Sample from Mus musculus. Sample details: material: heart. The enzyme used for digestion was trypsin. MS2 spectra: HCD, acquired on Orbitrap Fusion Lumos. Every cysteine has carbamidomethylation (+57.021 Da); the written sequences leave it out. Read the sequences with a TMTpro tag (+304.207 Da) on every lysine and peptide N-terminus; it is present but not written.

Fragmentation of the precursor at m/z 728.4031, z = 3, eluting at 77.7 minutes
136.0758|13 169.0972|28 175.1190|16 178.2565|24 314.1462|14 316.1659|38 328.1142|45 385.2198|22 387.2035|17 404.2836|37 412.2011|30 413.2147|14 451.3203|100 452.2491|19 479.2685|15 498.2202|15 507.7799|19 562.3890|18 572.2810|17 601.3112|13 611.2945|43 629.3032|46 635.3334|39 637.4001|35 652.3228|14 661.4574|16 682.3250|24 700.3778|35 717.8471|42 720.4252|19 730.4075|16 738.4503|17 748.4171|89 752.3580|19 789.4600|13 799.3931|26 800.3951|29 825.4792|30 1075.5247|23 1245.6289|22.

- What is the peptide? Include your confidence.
  1) ENSIPDDIGISTWK | very strong, 99%

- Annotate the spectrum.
  451.3203 = y1 | 637.4001 = y2 | 738.4503 = y3 | 825.4792 = y4 | 635.3334 = b3 | 748.4171 = b4 | 1075.5247 = b7 | 1245.6289 = b9 | 730.4075 = b4-H2O | 720.4252 = a4 | 328.1142 = internal PDD | 498.2202 = internal PDDIG

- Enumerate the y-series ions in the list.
  y1, y2, y3 and y4.

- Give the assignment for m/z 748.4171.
  At m/z 748.4171: b4, corresponding to the first 4 residues (ENSI), charge 1+.